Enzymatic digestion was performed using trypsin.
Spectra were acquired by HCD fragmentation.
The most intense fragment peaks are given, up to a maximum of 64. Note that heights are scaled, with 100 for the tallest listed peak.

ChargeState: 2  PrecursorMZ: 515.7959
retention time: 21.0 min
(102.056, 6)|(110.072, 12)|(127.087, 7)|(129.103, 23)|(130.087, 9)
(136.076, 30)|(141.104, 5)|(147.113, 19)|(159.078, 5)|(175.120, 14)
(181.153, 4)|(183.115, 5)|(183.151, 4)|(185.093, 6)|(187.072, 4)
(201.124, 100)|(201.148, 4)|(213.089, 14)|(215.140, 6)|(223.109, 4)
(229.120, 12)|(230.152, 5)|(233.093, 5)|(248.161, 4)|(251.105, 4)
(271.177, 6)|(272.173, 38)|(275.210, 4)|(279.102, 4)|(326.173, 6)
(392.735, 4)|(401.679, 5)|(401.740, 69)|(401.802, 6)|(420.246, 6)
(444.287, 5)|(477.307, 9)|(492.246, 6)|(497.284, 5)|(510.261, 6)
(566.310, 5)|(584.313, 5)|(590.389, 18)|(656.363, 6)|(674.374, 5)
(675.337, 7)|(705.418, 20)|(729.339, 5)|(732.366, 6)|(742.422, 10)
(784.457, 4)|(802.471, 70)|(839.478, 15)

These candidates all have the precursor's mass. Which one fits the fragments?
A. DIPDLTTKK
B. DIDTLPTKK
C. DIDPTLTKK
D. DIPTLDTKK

Answer: A
Looking at matched b and y ions, we get 9 for A, 5 for B, 6 for C and 7 for D.

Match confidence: very high
Labelled peaks: 129.103: y1-H2O; 130.087: y1-NH3; 147.113: y1; 185.093: int PD-CO; 201.124: a2; 213.089: int PD; 215.140: int LT; 229.120: b2; 230.152: y4-H2O++; 275.210: y2; 326.173: b3; 392.735: y7-H2O++; 401.740: y7++; 444.287: int LTTK; 477.307: y4; 590.389: y5; 656.363: int PDLTTK; 705.418: y6; 784.457: y7-H2O; 802.471: y7